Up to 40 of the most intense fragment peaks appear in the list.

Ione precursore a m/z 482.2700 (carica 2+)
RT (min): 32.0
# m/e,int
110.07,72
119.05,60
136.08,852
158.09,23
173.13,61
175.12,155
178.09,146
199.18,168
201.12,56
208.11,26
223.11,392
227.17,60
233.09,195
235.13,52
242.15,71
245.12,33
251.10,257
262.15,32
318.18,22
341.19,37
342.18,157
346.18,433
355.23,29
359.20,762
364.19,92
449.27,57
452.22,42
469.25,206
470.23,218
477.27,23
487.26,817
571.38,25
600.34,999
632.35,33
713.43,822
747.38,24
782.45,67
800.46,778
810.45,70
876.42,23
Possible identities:
  YSLIQPSR, probability 90%
Modifications: none
Formula: C43H70N12O13
Calculated monoisotopic mass: 962.5185 Da
Mass error: +7.2 ppm
Matched intensity: 94%
Fragment annotation: 136.08 -> imm Y, 158.09 -> y1-NH3, 173.13 -> SL-CO internal, 175.12 -> y1, 199.18 -> LI-CO internal, 201.12 -> SL internal, 223.11 -> a2, 227.17 -> LI internal, 233.09 -> b2-H2O, 235.13 -> y4-H2O++, 242.15 -> IQ internal, 245.12 -> y2-NH3, 251.10 -> b2, 262.15 -> y2, 341.19 -> y3-H2O, 342.18 -> y3-NH3, 346.18 -> b3-H2O, 355.23 -> LIQ internal, 359.20 -> y3, 364.19 -> b3, 449.27 -> a4, 469.25 -> y4-H2O, 470.23 -> y4-NH3, 477.27 -> b4, 487.26 -> y4, 600.34 -> y5, 713.43 -> y6, 782.45 -> y7-H2O, 800.46 -> y7

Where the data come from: Sample origin: Homo sapiens. Fragmentation by HCD.